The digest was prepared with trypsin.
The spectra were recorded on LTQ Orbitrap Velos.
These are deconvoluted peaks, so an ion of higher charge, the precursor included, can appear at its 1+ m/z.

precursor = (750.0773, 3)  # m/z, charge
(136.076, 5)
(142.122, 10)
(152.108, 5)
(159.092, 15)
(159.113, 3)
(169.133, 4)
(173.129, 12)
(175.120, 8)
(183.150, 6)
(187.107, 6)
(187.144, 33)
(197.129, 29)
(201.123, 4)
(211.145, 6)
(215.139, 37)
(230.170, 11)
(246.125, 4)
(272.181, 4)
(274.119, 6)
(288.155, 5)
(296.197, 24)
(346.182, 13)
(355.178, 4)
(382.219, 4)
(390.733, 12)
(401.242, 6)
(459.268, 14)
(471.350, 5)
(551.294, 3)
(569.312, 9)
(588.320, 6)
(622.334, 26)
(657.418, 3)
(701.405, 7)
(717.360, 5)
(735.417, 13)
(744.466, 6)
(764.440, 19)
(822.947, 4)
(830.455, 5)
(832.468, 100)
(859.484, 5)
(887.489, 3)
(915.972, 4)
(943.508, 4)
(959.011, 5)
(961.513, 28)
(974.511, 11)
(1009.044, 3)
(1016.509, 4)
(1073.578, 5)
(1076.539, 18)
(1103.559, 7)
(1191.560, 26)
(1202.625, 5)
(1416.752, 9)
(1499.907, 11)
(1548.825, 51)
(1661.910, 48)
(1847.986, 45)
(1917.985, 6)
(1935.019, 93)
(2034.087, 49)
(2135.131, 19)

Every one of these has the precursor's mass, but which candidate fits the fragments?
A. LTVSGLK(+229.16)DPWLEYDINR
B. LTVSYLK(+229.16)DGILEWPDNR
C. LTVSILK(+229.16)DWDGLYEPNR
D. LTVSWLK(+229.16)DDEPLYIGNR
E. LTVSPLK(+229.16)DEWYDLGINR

Answer: D, LTVSWLK(+229.16)DDEPLYIGNR. How many b and y ions match? 7 for A, 7 for B, 7 for C, 18 for D and 8 for E.

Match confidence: 0.99
What each peak is: 136.08 [imm. Y]; 159.09 [imm. W]; 159.11 [internal-VS-CO]; 173.13 [internal-TV-CO]; 175.12 [y1]; 183.15 [internal-PL-CO]; 187.11 [internal-VS]; 187.14 [a2]; 197.13 [b2-H2O]; 201.12 [internal-TV]; 211.15 [internal-PL]; 215.14 [b2]; 230.17 [cleaved tag]; 246.13 [internal-SW-CO]; 274.12 [internal-SW]; 288.16 [internal-TVS]; 296.20 [b3-H2O]; 346.18 [y3]; 401.24 [b4]; 459.27 [y4]; 471.35 [internal-LK(+229.16)]; 569.31 [b5-H2O]; 588.32 [internal-K(+229.16)DD]; 622.33 [y5]; 701.41 [internal-LK(+229.16)DD]; 717.36 [internal-K(+229.16)DDE]; 735.42 [y6]; 744.47 [internal-SWLK(+229.16)]; 822.95 [y12-NH3²⁺]; 832.47 [y7]; 943.51 [y8-H2O]; 959.01 [y14-H2O²⁺]; 961.51 [y8]; 1009.04 [y15-NH3²⁺]; 1076.54 [y9]; 1191.56 [y10]; 1416.75 [b10]; 1548.83 [y11]; 1661.91 [y12]; 1847.99 [y13]; 1917.99 [y14-NH3]; 1935.02 [y14]; 2034.09 [y15]; 2135.13 [y16]